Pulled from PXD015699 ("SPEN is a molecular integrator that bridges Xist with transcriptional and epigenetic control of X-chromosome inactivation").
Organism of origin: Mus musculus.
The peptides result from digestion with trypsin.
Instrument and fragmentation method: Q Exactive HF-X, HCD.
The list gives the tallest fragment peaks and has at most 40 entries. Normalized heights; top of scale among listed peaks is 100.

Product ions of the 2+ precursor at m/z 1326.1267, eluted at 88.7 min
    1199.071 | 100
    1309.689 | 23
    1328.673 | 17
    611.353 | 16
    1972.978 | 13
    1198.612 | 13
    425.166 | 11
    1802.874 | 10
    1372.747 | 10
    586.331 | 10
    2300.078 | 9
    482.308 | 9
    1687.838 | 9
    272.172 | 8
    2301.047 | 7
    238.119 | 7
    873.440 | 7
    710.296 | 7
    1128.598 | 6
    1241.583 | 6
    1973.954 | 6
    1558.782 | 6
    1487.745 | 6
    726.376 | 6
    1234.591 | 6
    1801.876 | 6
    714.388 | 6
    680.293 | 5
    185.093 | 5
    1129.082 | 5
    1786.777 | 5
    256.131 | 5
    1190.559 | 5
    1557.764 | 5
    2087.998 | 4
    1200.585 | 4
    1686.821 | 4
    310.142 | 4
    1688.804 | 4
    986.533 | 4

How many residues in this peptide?
Residue count: 25.

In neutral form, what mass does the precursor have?
It is 2650.239 Da, since (m/z − 1.00728) × 2 gives that value.

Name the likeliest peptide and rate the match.
SPAPPDDGIDEADASNLLFDEPIPR
Certainty: high
Runners-up: none in contention

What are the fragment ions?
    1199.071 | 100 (?)
    1309.689 | 23 (?)
    1328.673 | 17 (?)
    611.353 | 16 (y_5)
    1972.978 | 13 (?)
    1198.612 | 13 (?)
    425.166 | 11 (internal-PPDD)
    1802.874 | 10 (y_16 isotope)
    1372.747 | 10 (?)
    586.331 | 10 (?)
    2300.078 | 9 (?)
    482.308 | 9 (y_4)
    1687.838 | 9 (?)
    272.172 | 8 (y_2)
    2301.047 | 7 (?)
    238.119 | 7 (b_3-H2O)
    873.440 | 7 (y_7)
    710.296 | 7 (?)
    1128.598 | 6 (?)
    1241.583 | 6 (?)
    1973.954 | 6 (?)
    1558.782 | 6 (?)
    1487.745 | 6 (?)
    726.376 | 6 (y_6)
    1234.591 | 6 (?)
    1801.876 | 6 (y_16)
    714.388 | 6 (?)
    680.293 | 5 (b_7)
    185.093 | 5 (b_2)
    1129.082 | 5 (?)
    1786.777 | 5 (?)
    256.131 | 5 (b_3)
    1190.559 | 5 (?)
    1557.764 | 5 (y_14)
    2087.998 | 4 (?)
    1200.585 | 4 (?)
    1686.821 | 4 (y_15)
    310.142 | 4 (internal-PPD)
    1688.804 | 4 (?)
    986.533 | 4 (y_8)

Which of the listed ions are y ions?
y2, y4, y5, y6, y7, y8, y14, y15 and y16.